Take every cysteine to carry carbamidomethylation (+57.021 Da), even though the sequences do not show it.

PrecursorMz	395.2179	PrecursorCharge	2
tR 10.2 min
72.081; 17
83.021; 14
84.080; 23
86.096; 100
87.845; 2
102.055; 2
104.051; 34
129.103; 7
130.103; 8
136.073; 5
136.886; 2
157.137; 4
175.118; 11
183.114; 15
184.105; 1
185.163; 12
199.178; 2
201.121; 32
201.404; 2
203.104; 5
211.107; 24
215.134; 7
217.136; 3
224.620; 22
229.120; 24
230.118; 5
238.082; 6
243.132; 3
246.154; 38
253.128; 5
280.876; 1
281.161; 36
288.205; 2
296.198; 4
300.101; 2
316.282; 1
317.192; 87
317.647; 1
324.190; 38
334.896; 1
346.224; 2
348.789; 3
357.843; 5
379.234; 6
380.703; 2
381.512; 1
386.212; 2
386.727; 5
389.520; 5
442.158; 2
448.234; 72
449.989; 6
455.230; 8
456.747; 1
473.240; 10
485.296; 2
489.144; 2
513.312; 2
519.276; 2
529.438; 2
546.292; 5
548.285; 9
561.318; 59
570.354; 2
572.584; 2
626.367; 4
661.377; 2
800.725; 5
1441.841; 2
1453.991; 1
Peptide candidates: {"EVLMAAR": 0.98}
Theoretical neutral mass: 788.4215 Da
Protein match: Cytochrome c oxidase subunit 5B, mitochondrial (ANKRD23, A0A3Q2HIK9)
Organism: Equus caballus
Ions assigned: y1 (175.118) | y2 (246.154) | y3 (317.192) | y4 (448.234) | y4++ (224.620) | y5 (561.318) | y5++ (281.161) | b2 (229.120) | b4 (473.240) | b2-H2O (211.107) | b3-H2O (324.190) | b4-H2O (455.230) | a1 (102.055) | a2 (201.121) | prec-H2O++ (386.212) | V immonium (72.081) | L/I immonium (86.096) | M immonium (104.051)

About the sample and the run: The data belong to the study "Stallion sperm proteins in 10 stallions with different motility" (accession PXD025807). The analysed material came from Equus caballus. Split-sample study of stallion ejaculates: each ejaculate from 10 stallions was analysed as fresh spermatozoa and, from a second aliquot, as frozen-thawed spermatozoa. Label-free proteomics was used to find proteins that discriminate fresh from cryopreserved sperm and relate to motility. Conditions of this sample: material: spermatozoa; method: reversed-phase UHPLC, positive ESI, Q-TOF, auto MS/MS, label-free. Proteins were subjected to digestion with trypsin. Fragment ions were generated by CID.